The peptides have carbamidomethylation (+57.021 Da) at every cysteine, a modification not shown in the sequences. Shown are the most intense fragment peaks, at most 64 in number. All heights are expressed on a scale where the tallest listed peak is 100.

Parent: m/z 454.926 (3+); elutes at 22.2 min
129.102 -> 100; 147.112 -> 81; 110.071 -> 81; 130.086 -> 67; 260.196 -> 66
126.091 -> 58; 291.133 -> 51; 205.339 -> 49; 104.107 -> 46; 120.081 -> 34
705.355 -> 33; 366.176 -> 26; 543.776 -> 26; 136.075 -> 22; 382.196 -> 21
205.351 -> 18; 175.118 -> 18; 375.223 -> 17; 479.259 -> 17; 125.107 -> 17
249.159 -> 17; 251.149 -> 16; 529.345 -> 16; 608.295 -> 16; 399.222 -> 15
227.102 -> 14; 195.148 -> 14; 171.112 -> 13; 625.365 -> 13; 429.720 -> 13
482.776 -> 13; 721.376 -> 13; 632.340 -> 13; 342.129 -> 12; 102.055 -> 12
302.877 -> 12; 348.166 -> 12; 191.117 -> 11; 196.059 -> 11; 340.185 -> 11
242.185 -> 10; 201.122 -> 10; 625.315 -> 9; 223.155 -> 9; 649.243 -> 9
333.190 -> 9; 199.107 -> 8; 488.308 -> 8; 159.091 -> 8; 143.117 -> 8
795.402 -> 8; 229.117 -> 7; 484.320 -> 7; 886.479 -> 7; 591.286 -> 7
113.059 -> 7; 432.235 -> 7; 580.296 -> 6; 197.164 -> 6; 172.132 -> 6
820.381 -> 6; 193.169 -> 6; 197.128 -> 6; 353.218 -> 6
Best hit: (+42.01)-KLDPELHLDIK (0.90)
Modified residues: acetylation on the N-terminus
Explained intensity: 54%
Bond coverage: 8 of 10
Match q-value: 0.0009
Protein: Interleukin enhancer-binding factor 2 (Ilf2, Q9CXY6)
Residues: 186-196
Organism: Mus musculus
Ions assigned:
* 129.102 = y1-18
* 147.112 = y1
* 110.071 = immonium H
* 130.086 = y1-17
* 260.196 = y2
* 705.355 = int(PELHLD)
* 366.176 = int(HLD)
* 543.776 = b9-17^2
* 382.196 = b3-17
* 375.223 = y3
* 479.259 = int(LHLD)
* 608.295 = b5-17
* 399.222 = b3
* 171.112 = b1
* 625.365 = y5
* 429.720 = b7-17^2
* 482.776 = y8^2
* 721.376 = b6-17
* 342.129 = int(DPE)
* 102.055 = immonium E
* 340.185 = int(PEL)
* 242.185 = y2-18
* 625.315 = b5
* 488.308 = y4
* 143.117 = a1

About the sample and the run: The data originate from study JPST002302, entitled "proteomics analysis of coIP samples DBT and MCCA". The material is from Mus musculus. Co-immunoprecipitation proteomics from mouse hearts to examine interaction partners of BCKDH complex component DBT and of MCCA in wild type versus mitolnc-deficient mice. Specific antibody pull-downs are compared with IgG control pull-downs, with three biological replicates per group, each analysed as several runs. Experimental condition: treatment: anti-MCCA antibody pull-down. The proteins were cleaved with trypsin. Acquisition: HCD on Q Exactive.